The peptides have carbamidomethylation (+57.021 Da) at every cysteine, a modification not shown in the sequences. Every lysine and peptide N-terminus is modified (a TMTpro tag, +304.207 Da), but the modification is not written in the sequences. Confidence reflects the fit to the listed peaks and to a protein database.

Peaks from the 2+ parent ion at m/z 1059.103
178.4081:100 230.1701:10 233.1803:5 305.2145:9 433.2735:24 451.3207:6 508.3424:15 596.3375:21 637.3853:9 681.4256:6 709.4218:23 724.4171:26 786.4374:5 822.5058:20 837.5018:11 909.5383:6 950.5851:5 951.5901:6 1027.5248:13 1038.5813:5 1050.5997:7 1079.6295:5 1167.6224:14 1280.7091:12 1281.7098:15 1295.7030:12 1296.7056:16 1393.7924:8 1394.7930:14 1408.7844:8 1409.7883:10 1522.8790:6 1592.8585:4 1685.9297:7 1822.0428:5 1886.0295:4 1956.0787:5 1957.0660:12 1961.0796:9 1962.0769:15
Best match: QYIISEELISEGK
Certainty: 0.99
Other candidates: nothing close
PTMs: only the fixed ones
Monoisotopic mass: 2116.1913 Da
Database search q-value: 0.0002
Protein: ADP-sugar pyrophosphatase (NUDT5, Q9UKK9)
Residues: 15-27
Measured neutral mass: 2116.191 Da
Residues whose order the peaks leave open: none
Fragment matches: 451.3207 is y1; 508.3424 is y2; 637.3853 is y3; 724.4171 is y4; 837.5018 is y5; 950.5851 is y6; 1079.6295 is y7; 1295.7030 is y9; 1408.7844 is y10; 433.2735 is b1; 596.3375 is b2; 709.4218 is b3; 822.5058 is b4; 909.5383 is b5; 1038.5813 is b6; 1167.6224 is b7; 1280.7091 is b8; 1393.7924 is b9; 681.4256 is a3; 1050.5997 is p-NH3++; 305.2145 is tag ion; 951.5901 is y6 M+1; 1281.7098 is b8 M+1; 1296.7056 is y9 M+1; 1409.7883 is y10 M+1

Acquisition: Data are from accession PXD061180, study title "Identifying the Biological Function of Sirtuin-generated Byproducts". Species: Homo sapiens. Sample conditions: strain: HCT116; material: cell lysate; extract: soluble fraction after 48-58 °C heat gradient; multiplexed treatments: water control, O-acetyl-ADP-ribose, ADP-ribose, nicotinamide, NAD, AMP (1 mM each). Digestion was done with trypsin. Data were collected with HCD fragmentation on Orbitrap Fusion Lumos.